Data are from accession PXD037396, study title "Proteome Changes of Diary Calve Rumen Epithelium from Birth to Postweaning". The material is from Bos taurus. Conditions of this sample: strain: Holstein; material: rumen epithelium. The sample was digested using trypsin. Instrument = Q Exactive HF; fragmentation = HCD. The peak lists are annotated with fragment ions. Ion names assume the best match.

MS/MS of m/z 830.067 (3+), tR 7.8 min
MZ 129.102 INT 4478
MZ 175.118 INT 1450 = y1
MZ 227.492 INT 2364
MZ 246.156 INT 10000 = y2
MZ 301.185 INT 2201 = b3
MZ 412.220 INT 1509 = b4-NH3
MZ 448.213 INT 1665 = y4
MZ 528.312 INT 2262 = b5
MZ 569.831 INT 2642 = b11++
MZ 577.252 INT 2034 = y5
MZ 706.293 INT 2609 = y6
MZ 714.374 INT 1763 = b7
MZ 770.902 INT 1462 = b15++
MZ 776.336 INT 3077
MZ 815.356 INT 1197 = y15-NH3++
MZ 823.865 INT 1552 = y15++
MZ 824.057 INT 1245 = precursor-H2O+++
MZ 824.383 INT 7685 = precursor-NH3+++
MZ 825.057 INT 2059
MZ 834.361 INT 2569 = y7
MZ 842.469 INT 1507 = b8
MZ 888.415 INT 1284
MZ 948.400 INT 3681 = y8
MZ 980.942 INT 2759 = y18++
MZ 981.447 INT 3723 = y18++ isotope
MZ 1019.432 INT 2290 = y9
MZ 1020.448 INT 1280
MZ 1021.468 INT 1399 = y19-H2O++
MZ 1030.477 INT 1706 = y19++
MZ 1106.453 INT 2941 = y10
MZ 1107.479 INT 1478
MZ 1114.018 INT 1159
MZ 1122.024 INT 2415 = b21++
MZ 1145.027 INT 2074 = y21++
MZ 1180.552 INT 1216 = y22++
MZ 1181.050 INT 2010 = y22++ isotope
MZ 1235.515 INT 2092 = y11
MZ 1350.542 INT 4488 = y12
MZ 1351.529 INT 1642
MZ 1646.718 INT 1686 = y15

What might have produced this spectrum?
KATQVGEKPAKDESANQEESDAR
Match confidence: 0.99
Next best: none

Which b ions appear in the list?
b3, b5, b7, b8, b11, b15 and b21.

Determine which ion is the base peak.
The peak at m/z 246.156 is y2: the last 2 residues (AR), charge 1+.